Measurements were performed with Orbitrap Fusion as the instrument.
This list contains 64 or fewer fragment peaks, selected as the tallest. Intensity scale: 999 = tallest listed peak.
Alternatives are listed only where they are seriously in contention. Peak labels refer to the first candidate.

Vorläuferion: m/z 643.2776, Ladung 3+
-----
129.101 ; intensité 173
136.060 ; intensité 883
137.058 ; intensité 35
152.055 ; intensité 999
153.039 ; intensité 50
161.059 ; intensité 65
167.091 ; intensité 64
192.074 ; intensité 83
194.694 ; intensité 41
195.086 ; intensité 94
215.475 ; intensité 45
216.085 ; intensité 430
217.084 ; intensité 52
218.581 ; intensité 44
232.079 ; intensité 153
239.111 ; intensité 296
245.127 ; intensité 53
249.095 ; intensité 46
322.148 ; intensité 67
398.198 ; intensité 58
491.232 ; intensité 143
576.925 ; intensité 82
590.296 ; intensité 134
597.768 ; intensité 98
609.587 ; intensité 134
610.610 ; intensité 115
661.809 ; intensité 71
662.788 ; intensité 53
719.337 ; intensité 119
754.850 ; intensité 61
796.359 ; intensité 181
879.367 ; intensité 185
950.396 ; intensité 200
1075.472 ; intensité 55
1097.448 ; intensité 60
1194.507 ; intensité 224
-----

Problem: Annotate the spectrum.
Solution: y4 at 491.232; y5 at 590.296; y6 at 719.337; y7 at 879.367; y8 at 950.396; y9 at 1097.448; y10 at 1194.507; y10(2+) at 597.768; y11(2+) at 661.809; y13(2+) at 754.850; y15(3+) at 609.587; b2 at 239.111; y14-H3PO4(2+) at 796.359; b3-H3PO4 at 322.148; p-H3PO4(3+) at 610.610

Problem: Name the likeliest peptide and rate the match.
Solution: {"THT(ph)GEKPFAC(cam)EVC(cam)GVR": "98%"}